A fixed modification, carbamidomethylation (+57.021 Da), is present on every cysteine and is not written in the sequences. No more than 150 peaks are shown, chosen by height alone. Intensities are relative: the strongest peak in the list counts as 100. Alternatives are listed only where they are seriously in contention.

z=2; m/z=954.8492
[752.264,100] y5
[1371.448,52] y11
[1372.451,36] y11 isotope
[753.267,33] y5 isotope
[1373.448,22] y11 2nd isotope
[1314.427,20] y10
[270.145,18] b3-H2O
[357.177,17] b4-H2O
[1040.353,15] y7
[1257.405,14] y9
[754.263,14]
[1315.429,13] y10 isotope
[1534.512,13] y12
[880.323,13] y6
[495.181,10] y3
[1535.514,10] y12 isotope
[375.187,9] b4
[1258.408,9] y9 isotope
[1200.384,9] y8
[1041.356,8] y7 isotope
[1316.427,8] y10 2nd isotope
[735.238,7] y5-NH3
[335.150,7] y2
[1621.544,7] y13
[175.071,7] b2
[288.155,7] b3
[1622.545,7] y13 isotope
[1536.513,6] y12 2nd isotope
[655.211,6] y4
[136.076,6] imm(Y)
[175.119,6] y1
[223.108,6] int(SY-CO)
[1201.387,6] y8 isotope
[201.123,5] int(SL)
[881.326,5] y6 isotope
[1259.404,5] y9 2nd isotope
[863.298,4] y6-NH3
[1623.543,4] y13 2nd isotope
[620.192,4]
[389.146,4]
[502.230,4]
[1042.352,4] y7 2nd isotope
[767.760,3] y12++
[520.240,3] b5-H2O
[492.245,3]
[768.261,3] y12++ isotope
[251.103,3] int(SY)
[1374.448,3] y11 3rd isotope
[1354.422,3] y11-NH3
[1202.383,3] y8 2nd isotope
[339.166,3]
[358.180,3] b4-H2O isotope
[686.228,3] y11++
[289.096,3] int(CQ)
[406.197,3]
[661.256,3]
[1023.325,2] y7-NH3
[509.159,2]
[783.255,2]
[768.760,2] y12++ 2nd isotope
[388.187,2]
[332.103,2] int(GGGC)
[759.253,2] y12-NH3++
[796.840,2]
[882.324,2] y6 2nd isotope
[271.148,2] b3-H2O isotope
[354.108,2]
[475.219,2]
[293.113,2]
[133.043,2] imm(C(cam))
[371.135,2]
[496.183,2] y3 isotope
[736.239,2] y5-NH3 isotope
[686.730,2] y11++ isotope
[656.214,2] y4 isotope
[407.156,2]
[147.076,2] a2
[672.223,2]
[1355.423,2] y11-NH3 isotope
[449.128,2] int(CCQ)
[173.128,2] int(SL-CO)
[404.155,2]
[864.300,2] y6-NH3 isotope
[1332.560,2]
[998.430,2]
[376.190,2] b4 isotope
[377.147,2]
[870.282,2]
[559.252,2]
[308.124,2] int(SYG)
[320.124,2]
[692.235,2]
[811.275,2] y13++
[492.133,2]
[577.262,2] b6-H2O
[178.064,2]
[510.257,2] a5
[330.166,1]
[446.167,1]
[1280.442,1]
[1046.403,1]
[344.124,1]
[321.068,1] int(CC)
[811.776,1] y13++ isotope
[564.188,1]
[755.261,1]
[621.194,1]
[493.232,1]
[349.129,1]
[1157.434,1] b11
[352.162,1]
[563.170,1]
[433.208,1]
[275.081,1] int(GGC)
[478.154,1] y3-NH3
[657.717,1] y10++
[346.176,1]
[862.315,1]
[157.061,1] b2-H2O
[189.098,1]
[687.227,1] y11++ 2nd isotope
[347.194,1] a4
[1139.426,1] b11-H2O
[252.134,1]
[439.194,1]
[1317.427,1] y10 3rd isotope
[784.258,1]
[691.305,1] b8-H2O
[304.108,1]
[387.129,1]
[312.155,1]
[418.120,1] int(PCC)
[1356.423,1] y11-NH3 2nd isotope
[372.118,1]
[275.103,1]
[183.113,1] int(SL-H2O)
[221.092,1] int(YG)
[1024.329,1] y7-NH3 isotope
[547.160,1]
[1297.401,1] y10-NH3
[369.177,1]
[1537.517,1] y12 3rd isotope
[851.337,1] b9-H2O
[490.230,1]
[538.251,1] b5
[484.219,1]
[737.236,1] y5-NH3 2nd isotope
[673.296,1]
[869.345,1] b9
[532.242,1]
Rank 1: SSLSYGGGCCQPCCCR (firm, 99%)
Modifications: only the fixed ones; Molecular formula: C71H113N25O27S5; Theoretical neutral mass: 1907.6841 Da; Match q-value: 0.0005; Specificity: one end was not made by the enzyme; Order not shown by the fragments: none

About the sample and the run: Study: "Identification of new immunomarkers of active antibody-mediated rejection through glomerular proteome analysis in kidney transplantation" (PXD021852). Source species: Homo sapiens. Experimental condition: material: laser-microdissected glomeruli from FFPE kidney allograft biopsy. Protease for the digest: trypsin. Spectra were acquired on Orbitrap Fusion Lumos.